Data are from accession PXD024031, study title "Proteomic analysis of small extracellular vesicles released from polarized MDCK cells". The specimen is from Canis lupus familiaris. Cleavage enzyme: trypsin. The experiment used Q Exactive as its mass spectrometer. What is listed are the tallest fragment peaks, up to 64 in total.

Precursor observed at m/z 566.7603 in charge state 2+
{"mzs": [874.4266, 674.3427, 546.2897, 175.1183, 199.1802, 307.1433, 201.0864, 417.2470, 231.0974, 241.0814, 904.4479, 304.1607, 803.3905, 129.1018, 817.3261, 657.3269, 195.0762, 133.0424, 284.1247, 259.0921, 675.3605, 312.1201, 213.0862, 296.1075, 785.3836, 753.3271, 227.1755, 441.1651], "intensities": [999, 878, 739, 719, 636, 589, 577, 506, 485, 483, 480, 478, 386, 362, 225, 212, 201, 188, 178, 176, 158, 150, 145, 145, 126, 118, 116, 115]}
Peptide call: EEAEQELER (prob. 0.99)
PTMs: none; Chemical formula: C45H73N13O21; From protein: Plectin (PLEC, A0A8I3N0L9); Protein's organism: Canis lupus; Observed mass: 1131.506 Da
Fragment annotation:
* 175.12 = y1
* 201.09 = int(EA)
* 231.10 = a2
* 241.08 = b2-18
* 259.09 = b2
* 304.16 = y2
* 312.12 = b3-18
* 417.25 = y3
* 441.17 = b4-18
* 546.29 = y4
* 657.33 = y5-17
* 674.34 = y5
* 785.38 = y6-18
* 803.39 = y6
* 874.43 = y7